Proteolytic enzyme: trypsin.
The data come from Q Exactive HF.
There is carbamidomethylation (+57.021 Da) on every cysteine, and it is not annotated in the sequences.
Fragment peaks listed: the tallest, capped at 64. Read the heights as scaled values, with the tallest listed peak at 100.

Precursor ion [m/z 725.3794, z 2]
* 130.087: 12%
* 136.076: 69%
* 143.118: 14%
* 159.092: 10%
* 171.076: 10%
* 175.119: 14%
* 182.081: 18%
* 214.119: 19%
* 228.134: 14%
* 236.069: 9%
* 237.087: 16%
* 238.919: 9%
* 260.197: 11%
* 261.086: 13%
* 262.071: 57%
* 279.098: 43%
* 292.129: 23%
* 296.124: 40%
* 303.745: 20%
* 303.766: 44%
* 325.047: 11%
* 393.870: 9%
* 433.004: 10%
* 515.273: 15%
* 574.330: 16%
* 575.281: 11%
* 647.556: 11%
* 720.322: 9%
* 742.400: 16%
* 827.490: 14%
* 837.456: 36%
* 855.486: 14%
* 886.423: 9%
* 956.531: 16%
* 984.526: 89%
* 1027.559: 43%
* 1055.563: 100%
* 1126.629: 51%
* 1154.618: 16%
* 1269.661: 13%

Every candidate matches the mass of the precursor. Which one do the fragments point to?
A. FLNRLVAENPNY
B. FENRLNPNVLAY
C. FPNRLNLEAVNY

Answer: C
Number of matched b and y ions: 3 for A, 1 for B and 7 for C.

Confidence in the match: confident, 99%
Labelled peaks: b9 1055.563 | b8 984.526 | Imm-Y 136.076 | y2-NH3 279.098 | y2 296.124 | VN internal 214.119 | y1 182.081 | b6 742.400 | a8 956.531 | b4 515.273 | LN internal 228.134 | b7 855.486 | a7 827.490